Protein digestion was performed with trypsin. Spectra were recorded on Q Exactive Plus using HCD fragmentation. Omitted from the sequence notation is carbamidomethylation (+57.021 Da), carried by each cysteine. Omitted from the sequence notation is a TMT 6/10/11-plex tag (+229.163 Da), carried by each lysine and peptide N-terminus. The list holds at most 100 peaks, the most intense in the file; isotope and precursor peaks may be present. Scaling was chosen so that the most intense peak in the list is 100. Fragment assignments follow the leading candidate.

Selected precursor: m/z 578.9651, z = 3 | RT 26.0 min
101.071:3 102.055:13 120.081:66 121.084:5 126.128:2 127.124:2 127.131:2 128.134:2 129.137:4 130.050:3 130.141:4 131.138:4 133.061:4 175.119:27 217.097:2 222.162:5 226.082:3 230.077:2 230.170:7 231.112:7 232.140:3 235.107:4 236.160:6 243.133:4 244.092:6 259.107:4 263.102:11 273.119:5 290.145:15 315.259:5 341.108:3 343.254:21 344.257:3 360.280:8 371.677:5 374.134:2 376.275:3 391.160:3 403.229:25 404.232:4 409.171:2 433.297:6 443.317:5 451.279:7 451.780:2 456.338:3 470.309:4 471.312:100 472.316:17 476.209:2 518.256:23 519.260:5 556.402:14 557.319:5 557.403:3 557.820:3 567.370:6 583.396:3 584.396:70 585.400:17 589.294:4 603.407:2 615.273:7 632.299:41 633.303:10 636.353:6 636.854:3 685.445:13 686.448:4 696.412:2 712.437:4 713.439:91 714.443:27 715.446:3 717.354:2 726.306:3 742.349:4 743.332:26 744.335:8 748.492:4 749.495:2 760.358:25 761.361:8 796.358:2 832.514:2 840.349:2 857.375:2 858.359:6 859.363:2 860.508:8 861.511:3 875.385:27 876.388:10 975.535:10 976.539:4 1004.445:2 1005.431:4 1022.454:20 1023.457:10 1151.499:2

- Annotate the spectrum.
  175.119  y_1
290.145  y_2
403.229  y_3
518.256  y_4
632.299  y_5
760.358  y_6
875.385  y_7
1022.454  y_8
1151.499  y_9
343.254  b_1
471.312  b_2
584.396  b_3
713.439  b_4
860.508  b_5
975.535  b_6
273.119  y_2-NH3
615.273  y_5-NH3
742.349  y_6-H2O
743.332  y_6-NH3
371.677  y_6-H2O++
857.375  y_7-H2O
858.359  y_7-NH3
1004.445  y_8-H2O
1005.431  y_8-NH3
567.370  b_3-NH3
696.412  b_4-NH3
315.259  a_1
443.317  a_2
556.402  a_3
685.445  a_4
832.514  a_5
230.077  int(ND)
235.107  int(FD-CO)
243.133  int(LE)
244.092  int(DQ)
263.102  int(FD)
391.160  int(FDQ)
101.071  imm Q
102.055  imm E
120.081  imm F
230.170  tag ion
126.128  reporter ion
127.124  reporter ion
127.131  reporter ion
128.134  reporter ion
129.137  reporter ion
130.141  reporter ion
131.138  reporter ion
121.084  imm F isotope
344.257  b_1 isotope
404.232  y_3 isotope
472.316  b_2 isotope
519.260  y_4 isotope
557.403  a_3 isotope
585.400  b_3 isotope
633.303  y_5 isotope
686.448  a_4 isotope
714.443  b_4 isotope
715.446  b_4 2nd isotope
744.335  y_6-NH3 isotope
761.361  y_6 isotope
859.363  y_7-NH3 isotope
861.511  b_5 isotope
876.388  y_7 isotope
976.539  b_6 isotope
1023.457  y_8 isotope

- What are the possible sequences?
  LQLEFDQNDIDR, probability 99%

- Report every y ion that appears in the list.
  y1, y2, y3, y4, y5, y6, y7, y8 and y9.